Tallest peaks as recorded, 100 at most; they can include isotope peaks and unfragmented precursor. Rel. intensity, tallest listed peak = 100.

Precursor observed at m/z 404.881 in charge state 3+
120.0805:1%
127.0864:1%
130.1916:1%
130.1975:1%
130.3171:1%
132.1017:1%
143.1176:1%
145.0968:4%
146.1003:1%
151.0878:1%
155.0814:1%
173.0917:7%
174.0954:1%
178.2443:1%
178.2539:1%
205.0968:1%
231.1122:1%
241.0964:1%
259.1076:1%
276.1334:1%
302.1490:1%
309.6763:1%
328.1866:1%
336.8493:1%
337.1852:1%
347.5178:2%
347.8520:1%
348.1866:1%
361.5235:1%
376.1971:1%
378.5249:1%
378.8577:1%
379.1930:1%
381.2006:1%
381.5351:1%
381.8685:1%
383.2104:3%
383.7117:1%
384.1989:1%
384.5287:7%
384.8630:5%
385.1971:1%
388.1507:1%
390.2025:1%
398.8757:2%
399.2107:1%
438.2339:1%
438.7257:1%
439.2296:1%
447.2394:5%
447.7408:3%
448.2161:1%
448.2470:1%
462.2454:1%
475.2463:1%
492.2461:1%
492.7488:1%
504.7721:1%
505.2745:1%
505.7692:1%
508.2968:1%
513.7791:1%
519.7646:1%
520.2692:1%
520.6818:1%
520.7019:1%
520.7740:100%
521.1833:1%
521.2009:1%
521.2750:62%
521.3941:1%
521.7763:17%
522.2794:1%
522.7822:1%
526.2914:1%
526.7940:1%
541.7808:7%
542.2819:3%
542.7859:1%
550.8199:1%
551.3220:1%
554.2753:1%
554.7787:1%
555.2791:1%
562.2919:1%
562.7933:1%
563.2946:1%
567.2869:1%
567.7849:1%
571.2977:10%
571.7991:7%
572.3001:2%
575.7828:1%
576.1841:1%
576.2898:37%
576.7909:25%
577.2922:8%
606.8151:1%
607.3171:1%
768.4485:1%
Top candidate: ATFQFRTRW, 99%
Modified residues: none
Chemical formula: C57H81N17O13
Calculated mass: 1211.6200 Da
Matched intensity: 68%
Bond coverage: 7 of 8
Protein: GPI-anchor transamidase component PIGT (PIGT, Q969N2)
Organism: Homo sapiens
Neutral mass: 1211.621 Da
Order not shown by the fragments: T7-R8
Fragment assignments: 520.7740 is y7^2+; 521.2750 is y7^2+ 13C; 521.7763 is y7^2+ 13C2; 571.2977 is y8^2+; 173.0917 is b2; 571.7991 is y8^2+ 13C; 447.2394 is y6^2+; 145.0968 is a2; 447.7408 is y6^2+ 13C; 383.2104 is y5^2+; 398.8757 is parent-H2O^3+; 347.5178 is y7^3+; 572.3001 is y8^2+ 13C2; 383.7117 is y5^2+ 13C; 562.2919 is y8-H2O^2+; 381.2006 is y8^3+; 347.8520 is y7^3+ 13C; 562.7933 is y8-H2O^2+ 13C; 302.1490 is b3-H2O; 381.5351 is y8^3+ 13C; 522.2794 is y7^2+ 13C3; 504.7721 is b8^2+; 606.8151 is parent^2+; 448.2470 is y6^2+ 13C2; 174.0954 is b2 13C; 309.6763 is y4^2+; 505.2745 is b8^2+ 13C; 607.3171 is parent^2+ 13C; 462.2454 is y3; 120.0805 is imm F; 348.1866 is y7^3+ 13C2; 276.1334 is int. FQ; 448.2161 is b4; 146.1003 is a2 13C; 376.1971 is b6^2+; 155.0814 is b2-H2O; 205.0968 is y1; 438.7257 is y6-NH3^2+; 438.2339 is y6-H2O^2+; 381.8685 is y8^3+ 13C2; 439.2296 is y6-NH3^2+ 13C; 563.2946 is y8-H2O^2+ 13C2; 399.2107 is parent-H2O^3+ 13C

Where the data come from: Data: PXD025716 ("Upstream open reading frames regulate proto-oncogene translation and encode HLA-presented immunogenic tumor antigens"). Organism(s): Homo sapiens. Immunopeptidome study searching for HLA class I ligands derived from upstream open reading frames (uORFs) in malignant and benign tissues to find tumor-associated antigens. This deposit holds only benign CD34-enriched hematopoietic progenitor cells from five donors, each measured in 3 to 5 technical replicate injections. Recorded for this sample: material: CD34-enriched hematopoietic progenitor cells from mobilized blood; clinical group: benign (no hematological malignancy); extract: HLA class I peptides (W6/32 immunoaffinity); method: nano-LC-MS/MS, Orbitrap Fusion Lumos, CID, positive. There was no protease digestion in this experiment. Ion dissociation was performed by CID.